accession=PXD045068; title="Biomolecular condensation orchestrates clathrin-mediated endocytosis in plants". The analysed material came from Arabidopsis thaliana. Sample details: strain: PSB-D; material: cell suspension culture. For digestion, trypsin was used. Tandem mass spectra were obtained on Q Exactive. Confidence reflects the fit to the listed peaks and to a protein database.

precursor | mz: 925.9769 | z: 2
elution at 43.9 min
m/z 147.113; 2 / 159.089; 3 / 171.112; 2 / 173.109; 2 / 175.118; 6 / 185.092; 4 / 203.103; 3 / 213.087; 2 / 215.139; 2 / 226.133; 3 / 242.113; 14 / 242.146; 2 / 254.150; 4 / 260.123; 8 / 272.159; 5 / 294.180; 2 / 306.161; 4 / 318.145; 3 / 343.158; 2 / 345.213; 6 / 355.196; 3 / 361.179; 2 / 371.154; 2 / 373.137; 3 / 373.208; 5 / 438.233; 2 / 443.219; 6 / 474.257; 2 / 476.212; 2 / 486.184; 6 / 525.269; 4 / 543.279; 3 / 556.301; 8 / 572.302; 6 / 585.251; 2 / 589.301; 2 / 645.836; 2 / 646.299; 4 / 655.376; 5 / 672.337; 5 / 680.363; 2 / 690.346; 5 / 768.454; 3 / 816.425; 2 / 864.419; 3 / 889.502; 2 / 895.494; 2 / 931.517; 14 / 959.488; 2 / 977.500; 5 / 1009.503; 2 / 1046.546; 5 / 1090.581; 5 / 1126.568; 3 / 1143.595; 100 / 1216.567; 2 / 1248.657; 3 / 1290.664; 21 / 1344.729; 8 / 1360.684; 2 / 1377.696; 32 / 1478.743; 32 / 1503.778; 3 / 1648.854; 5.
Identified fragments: 175.118 [y1]; 306.161 [y2]; 443.219 [y3]; 556.301 [y4]; 655.376 [y5]; 768.454 [y6]; 931.517 [y7]; 1046.546 [y8]; 1143.595 [y9]; 572.302 [y9++]; 1290.664 [y10]; 645.836 [y10++]; 1377.696 [y11]; 1478.743 [y12]; 1648.854 [y14]; 203.103 [b2]; 260.123 [b3]; 373.208 [b4]; 474.257 [b5]; 1126.568 [y9-NH3]; 185.092 [b2-H2O]; 242.113 [b3-H2O]; 355.196 [b4-H2O]; 543.279 [b6-H2O]; 690.346 [b7-H2O]; 345.213 [a4]; 171.112 [GL internal]; 213.087 [PD internal]; 215.139 [LT internal]; 254.150 [TGL-H2O internal]; 272.159 [TGL internal]
Peptide candidates:
- TTGLTSFPDYLVLHMR (0.99)
Chemical formula: C84H131N21O24S
Error: -0.2 ppm
Share of listed intensity explained: 77%
Residues the ladder does not order: none